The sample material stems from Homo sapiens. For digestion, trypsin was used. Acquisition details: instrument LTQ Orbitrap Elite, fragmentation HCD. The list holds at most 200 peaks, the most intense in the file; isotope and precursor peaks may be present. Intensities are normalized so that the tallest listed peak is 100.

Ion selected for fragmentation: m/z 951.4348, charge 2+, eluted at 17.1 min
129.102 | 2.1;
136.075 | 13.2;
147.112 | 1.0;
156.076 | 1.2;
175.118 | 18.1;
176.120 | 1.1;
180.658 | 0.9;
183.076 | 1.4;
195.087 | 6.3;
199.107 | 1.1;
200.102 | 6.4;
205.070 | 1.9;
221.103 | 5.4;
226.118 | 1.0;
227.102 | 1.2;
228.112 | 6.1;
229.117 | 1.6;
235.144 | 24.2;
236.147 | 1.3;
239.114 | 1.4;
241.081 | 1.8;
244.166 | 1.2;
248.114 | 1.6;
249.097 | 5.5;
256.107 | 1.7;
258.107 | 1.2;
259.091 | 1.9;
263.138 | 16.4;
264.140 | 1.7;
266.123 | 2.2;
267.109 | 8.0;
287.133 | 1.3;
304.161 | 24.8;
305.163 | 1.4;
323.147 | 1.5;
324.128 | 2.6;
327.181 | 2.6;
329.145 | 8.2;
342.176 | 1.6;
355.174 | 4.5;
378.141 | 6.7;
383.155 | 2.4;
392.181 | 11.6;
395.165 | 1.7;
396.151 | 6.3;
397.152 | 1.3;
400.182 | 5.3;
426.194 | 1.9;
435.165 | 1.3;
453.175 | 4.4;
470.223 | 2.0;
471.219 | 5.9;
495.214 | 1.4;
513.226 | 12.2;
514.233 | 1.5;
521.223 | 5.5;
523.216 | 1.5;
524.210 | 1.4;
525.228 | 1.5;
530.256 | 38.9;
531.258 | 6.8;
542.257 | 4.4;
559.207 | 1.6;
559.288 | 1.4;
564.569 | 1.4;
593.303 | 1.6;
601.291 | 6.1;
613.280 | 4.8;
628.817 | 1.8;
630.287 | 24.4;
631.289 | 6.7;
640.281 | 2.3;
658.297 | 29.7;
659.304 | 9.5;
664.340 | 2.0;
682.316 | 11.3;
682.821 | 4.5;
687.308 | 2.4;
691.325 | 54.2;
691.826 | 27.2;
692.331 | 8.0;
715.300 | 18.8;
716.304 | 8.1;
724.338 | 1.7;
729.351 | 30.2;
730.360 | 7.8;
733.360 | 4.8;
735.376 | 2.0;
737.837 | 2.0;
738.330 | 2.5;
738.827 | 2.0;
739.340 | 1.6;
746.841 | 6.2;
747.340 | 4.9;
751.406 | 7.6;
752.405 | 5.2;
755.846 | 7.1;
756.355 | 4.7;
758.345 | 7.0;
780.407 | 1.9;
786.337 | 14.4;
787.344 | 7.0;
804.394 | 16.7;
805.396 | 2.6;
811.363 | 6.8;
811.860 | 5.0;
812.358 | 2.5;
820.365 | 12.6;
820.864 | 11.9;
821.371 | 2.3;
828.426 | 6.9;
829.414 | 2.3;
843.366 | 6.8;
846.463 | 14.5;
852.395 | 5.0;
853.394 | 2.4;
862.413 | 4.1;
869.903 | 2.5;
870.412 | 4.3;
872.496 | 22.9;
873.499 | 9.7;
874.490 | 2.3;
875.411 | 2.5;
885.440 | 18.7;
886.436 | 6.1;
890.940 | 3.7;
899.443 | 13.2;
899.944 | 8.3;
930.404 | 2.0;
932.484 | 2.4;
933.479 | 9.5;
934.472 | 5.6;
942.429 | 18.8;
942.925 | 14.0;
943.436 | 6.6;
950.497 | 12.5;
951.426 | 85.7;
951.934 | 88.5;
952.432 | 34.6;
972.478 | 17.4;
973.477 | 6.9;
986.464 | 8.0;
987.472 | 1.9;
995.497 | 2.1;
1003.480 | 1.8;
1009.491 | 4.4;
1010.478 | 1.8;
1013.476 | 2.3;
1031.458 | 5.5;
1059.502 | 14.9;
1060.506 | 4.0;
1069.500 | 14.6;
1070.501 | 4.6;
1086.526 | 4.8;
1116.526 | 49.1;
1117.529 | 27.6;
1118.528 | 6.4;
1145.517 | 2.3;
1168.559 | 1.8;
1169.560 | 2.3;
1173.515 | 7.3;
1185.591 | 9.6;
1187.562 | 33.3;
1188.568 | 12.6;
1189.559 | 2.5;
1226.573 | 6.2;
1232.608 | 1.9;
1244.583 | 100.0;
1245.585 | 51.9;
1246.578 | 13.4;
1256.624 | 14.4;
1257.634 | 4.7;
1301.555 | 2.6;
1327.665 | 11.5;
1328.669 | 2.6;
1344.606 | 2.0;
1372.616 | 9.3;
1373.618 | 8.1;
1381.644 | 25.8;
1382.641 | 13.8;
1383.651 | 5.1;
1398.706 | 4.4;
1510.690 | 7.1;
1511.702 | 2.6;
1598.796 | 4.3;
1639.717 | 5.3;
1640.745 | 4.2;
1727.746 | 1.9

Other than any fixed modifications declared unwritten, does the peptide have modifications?
No.

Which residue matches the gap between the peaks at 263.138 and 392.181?
The peaks are 129.043 apart, matching glutamate (E) with residue mass 129.043.

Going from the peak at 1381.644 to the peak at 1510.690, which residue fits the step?
gap=129.046; residue=glutamate (E); residue mass=129.043

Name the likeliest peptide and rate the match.
YVEEHGAGSSGVAGAPEER (prob. 99%)

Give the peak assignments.
175.118 -> y1; 304.161 -> y2; 530.256 -> y4; 601.291 -> y5; 729.351 -> y7; 828.426 -> y8; 885.440 -> y9; 972.478 -> y10; 1059.502 -> y11; 1116.526 -> y12; 1187.562 -> y13; 1244.583 -> y14; 1381.644 -> y15; 691.325 -> y15(2+); 1510.690 -> y16; 755.846 -> y16(2+); 1639.717 -> y17; 820.365 -> y17(2+); 869.903 -> y18(2+); 263.138 -> b2; 392.181 -> b3; 521.223 -> b4; 715.300 -> b6; 786.337 -> b7; 843.366 -> b8; 1173.515 -> b12; 1372.616 -> b15; 1727.746 -> b18; 287.133 -> y2-17; 513.226 -> y4-17; 1169.560 -> y13-18; 1226.573 -> y14-18; 682.316 -> y15-18(2+); 746.841 -> y16-18(2+); 811.363 -> y17-18(2+); 235.144 -> a2; 687.308 -> a6; 758.345 -> a7; 1145.517 -> a12; 1344.606 -> a15; 942.429 -> p-18(2+); 951.426 -> p(2+); 195.087 -> int. HG; 199.107 -> int. PE-28; 200.102 -> int. AGA; 226.118 -> int. GAP; 227.102 -> int. PE; 229.117 -> int. VE; 239.114 -> int. EH-28; 241.081 -> int. EE-18; 249.097 -> int. EH-18; 259.091 -> int. EE; 266.123 -> int. HGA; 267.109 -> int. EH; 323.147 -> int. HGAG; 324.128 -> int. EHG; 378.141 -> int. EEH-18; 395.165 -> int. EHGA; 396.151 -> int. EEH; 453.175 -> int. EEHG; 136.075 -> immonium Y; 176.120 -> y1 13C; 236.147 -> a2 13C; 264.140 -> b2 13C; 305.163 -> y2 13C; 397.152 -> int. EEH 13C; 514.233 -> y4-17 13C; 531.258 -> y4 13C; 682.821 -> y15-18(2+) 13C; 691.826 -> y15(2+) 13C; 692.331 -> y15(2+) 13C2; 716.304 -> b6 13C; 730.360 -> y7 13C; 747.340 -> y16-18(2+) 13C; 756.355 -> y16(2+) 13C; 787.344 -> b7 13C; 811.860 -> y17-18(2+) 13C; 812.358 -> y17-18(2+) 13C2; 820.864 -> y17(2+) 13C; 821.371 -> y17(2+) 13C2; 870.412 -> y18(2+) 13C; 886.436 -> y9 13C; 942.925 -> p-18(2+) 13C; 951.934 -> p(2+) 13C; 952.432 -> p(2+) 13C2; 973.477 -> y10 13C; 1060.506 -> y11 13C; 1117.529 -> y12 13C; 1118.528 -> y12 13C2; 1188.568 -> y13 13C; 1245.585 -> y14 13C; 1246.578 -> y14 13C2; 1373.618 -> b15 13C; 1382.641 -> y15 13C; 1383.651 -> y15 13C2; 1511.702 -> y16 13C

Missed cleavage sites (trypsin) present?
Zero missed sites.

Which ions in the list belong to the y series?
y1, y2, y4, y5, y7, y8, y9, y10, y11, y12, y13, y14, y15, y16, y17 and y18.

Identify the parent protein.
Protein capicua homolog (CIC, Q96RK0), residues 122 to 140.